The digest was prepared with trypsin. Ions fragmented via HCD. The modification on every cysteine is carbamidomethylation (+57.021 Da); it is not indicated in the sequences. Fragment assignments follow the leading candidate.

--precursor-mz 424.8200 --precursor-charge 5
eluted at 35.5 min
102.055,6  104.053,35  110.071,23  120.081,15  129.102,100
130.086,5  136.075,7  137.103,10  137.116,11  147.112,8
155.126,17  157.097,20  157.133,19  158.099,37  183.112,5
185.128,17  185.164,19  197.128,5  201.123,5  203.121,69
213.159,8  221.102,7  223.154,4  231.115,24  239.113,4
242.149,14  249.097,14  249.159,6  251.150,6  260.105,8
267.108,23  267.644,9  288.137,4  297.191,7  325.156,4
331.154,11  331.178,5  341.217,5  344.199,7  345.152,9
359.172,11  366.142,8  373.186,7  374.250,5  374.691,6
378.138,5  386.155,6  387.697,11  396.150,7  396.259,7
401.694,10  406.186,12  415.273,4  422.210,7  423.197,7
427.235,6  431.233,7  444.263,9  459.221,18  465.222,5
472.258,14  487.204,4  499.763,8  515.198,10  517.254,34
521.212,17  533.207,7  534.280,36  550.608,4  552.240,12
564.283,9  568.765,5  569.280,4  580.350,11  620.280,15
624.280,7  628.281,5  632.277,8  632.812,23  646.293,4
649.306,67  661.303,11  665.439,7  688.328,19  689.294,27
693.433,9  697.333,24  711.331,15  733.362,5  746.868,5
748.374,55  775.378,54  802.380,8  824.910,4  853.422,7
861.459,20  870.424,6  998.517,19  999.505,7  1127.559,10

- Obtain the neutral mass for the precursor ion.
  Evaluating 5 × (m/z − 1.00728) gives 2119.064 Da.

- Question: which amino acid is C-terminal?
  K, that is, lysine.

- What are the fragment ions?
  y1+ 147.112
y3+ 374.250
y4+ 534.280
y4++ 267.644
y5+ 649.306
y5++ 325.156
y6+ 748.374
y6++ 374.691
y7+ 861.459
y7++ 431.233
y8+ 998.517
y8++ 499.763
y9+ 1127.559
y9++ 564.283
y10++ 632.812
y10+++ 422.210
y11++ 697.333
y11+++ 465.222
y12++ 746.868
y13++ 775.378
y13+++ 517.254
y14++ 824.910
y15++ 853.422
y15+++ 569.280
b2+ 231.115
b3+ 344.199
b5+ 472.258
y1-H2O+ 129.102
y1-NH3+ 130.086
y5-NH3+ 632.277
y11-H2O++ 688.328
a2+ 203.121
a5+ 444.263
int(GV) 157.097
int(LA-CO) 157.133
int(LA) 185.128
int(VL-CO) 185.164
int(VL) 213.159
int(HL-CO) 223.154
int(EH-CO) 239.113
int(LAG) 242.149
int(EH-H2O) 249.097
int(HL) 251.150
int(EH) 267.108
int(VLAG) 341.217
int(EHE-H2O) 378.138
int(EHE) 396.150
int(GVEH) 423.197
int(EHEH) 533.207
imm. E 102.055
imm. M 104.053
imm. H 110.071

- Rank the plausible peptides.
  MVLAGVGVEHEHLVDCARK
Estimated confidence: 0.99

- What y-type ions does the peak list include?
  y1, y3, y4, y5, y6, y7, y8, y9, y10, y11, y12, y13, y14 and y15.